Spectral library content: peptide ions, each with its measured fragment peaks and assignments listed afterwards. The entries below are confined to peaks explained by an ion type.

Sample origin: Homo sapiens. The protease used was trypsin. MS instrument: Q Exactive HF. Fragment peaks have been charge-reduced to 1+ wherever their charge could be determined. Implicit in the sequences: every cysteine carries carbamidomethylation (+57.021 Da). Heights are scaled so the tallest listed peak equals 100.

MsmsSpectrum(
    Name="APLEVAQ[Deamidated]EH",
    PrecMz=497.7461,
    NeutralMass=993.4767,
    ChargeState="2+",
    data=[(110.072, 42, "imm. H"), (141.102, 81, "a2"), (156.077, 96, "y1"), (169.097, 77, "b2"), (183.149, 66, "internal-PL-CO"), (211.144, 32, "internal-PL"), (215.139, 11, "internal-LE-CO"), (243.134, 16, "internal-LE"), (267.108, 22, "y2-H2O"), (282.181, 15, "b3"), (285.119, 33, "y2"), (340.186, 30, "internal-PLE"), (411.224, 17, "b4"), (414.161, 18, "y3"), (485.199, 59, "y4"), (584.267, 60, "y5"), (695.300, 31, "y6-H2O"), (713.310, 91, "y6"), (826.393, 82, "y7"), (923.446, 100, "y8")]
)
Confidence: 0.99